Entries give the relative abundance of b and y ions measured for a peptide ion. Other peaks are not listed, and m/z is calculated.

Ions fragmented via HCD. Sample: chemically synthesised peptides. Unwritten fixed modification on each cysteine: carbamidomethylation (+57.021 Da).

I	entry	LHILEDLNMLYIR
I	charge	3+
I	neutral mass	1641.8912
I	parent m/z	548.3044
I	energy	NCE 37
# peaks
- 175.119 27% = y1
- 251.150 51% = b2
- 288.203 17% = y2
- 364.234 47% = b3
- 451.266 100% = y3
- 477.318 12% = b4
- 564.350 74% = y4
- 606.361 12% = b5
- 695.391 39% = y5
- 721.388 46% = b6
- 809.434 28% = y6
- 834.472 17% = b7
- 948.515 17% = b8
- 1079.555 3% = b9

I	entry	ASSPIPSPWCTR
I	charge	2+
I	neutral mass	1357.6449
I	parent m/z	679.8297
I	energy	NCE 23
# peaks
- 343.161 6% = b4
- 452.211 23% = y7²⁺
- 456.245 21% = b5
- 557.279 29% = y9²⁺
- 600.795 19% = y10²⁺
- 640.330 2% = b7
- 644.311 1% = y11²⁺
- 719.329 8% = y5
- 806.361 4% = y6
- 903.414 100% = y7
- 1016.498 3% = y8
- 1113.551 6% = y9

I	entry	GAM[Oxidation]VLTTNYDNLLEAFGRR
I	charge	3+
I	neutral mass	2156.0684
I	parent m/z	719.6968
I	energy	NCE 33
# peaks
- 129.066 7% = b2
- 175.119 20% = y1
- 276.101 88% = b3
- 375.170 25% = b4
- 488.254 7% = b5
- 538.304 55% = y9²⁺
- 595.817 5% = y10²⁺
- 606.347 9% = y5
- 677.349 7% = y11²⁺
- 734.371 14% = y12²⁺
- 735.390 11% = y6
- 784.894 27% = y13²⁺
- 835.418 100% = y14²⁺
- 891.960 70% = y15²⁺
- 941.495 36% = y16²⁺
- 1075.601 2% = y9